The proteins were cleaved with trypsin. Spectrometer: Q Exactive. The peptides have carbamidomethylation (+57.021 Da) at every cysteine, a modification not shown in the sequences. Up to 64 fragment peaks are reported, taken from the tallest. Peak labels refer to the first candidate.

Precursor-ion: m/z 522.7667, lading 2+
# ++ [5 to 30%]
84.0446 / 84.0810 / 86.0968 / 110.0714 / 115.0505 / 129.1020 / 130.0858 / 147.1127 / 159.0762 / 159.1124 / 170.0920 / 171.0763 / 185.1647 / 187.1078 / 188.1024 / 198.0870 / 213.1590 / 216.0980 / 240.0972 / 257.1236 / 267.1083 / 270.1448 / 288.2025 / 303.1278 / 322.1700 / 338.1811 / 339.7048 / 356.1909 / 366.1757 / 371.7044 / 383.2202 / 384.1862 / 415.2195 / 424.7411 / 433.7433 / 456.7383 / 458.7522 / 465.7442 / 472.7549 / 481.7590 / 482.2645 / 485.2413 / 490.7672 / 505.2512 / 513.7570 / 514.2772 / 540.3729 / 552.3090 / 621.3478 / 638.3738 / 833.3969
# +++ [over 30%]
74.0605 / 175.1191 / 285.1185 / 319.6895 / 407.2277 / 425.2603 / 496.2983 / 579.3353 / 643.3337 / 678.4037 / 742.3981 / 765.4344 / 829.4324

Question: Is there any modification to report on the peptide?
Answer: Yes, the peptide has oxidation on M6.

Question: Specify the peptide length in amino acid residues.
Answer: 10 residues.

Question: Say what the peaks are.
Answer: {"175.1191": "y1", "288.2025": "y2", "425.2603": "y3", "496.2983": "y4", "643.3337": "y5", "322.1700": "y5(2+)", "742.3981": "y6", "371.7044": "y6(2+)", "829.4324": "y7", "415.2195": "y7(2+)", "465.7442": "y8(2+)", "115.0505": "b2", "216.0980": "b3", "303.1278": "b4", "579.3353": "y5-CH4SO", "678.4037": "y6-CH4SO", "339.7048": "y6-CH4SO(2+)", "765.4344": "y7-CH4SO", "383.2202": "y7-CH4SO(2+)", "433.7433": "y8-CH4SO(2+)", "456.7383": "y8-H2O(2+)", "198.0870": "b3-H2O", "285.1185": "b4-H2O", "384.1862": "b5-H2O", "188.1024": "a3", "490.7672": "p-CH4SO(2+)", "513.7570": "p-H2O(2+)", "159.0762": "int(GT)", "159.1124": "int(SV-CO)", "187.1078": "int(SV)", "74.0605": "immonium T", "86.0968": "immonium L/I", "110.0714": "immonium H"}

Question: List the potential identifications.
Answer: GGTSVM[+15.9949]AHLR (prob. 99%)

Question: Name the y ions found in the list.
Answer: y1, y2, y3, y4, y5, y6, y7 and y8.

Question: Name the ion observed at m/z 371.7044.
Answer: It is y6(2+) at m/z 371.7044: the last 6 residues (VMAHLR), charge 2+.